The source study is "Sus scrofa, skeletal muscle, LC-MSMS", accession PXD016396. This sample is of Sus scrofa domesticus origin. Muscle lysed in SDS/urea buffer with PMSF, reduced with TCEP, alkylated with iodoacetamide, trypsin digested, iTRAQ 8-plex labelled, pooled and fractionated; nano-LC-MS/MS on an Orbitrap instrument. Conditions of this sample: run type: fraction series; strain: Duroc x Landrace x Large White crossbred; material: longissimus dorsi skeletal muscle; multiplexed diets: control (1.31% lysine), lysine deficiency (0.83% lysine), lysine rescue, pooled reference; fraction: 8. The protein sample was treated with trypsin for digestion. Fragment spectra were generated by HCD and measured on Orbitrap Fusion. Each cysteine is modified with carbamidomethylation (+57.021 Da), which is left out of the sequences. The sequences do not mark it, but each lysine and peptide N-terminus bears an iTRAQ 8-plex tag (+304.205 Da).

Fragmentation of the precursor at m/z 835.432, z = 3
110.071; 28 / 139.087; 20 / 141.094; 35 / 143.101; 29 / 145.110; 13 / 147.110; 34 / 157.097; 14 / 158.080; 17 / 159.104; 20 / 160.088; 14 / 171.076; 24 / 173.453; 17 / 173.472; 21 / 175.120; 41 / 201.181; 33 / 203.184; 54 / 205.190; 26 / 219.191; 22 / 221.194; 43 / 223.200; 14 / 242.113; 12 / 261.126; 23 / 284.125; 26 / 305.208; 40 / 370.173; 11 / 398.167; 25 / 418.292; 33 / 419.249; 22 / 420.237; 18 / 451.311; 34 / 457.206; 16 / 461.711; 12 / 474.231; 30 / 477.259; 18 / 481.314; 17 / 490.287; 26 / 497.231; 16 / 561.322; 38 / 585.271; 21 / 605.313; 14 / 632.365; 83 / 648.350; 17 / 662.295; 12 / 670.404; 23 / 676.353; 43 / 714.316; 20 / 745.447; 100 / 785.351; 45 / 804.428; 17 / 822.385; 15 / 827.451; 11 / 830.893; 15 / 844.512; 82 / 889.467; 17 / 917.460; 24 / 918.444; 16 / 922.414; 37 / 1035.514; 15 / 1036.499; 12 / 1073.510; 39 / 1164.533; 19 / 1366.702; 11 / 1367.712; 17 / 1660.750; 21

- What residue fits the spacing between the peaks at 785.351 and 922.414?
  Observed 137.063, residue mass 137.059, matched to histidine (H).

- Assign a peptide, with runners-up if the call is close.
  NAAALVPGENVEIHAEGESHR
Confidence: almost certain, 99%

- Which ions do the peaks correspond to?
  - 110.071: H immonium
- 175.120: y1
- 284.125: int PGE
- 398.167: int PGEN
- 419.249: b1
- 461.711: y8²⁺
- 490.287: b2
- 497.231: int PGENV
- 561.322: b3
- 585.271: y5
- 632.365: b4
- 714.316: y6
- 745.447: b5
- 785.351: y7
- 822.385: y15-NH3²⁺
- 830.893: y15²⁺
- 844.512: b6
- 922.414: y8
- 1035.514: y9
- 1164.533: y10
- 1660.750: y15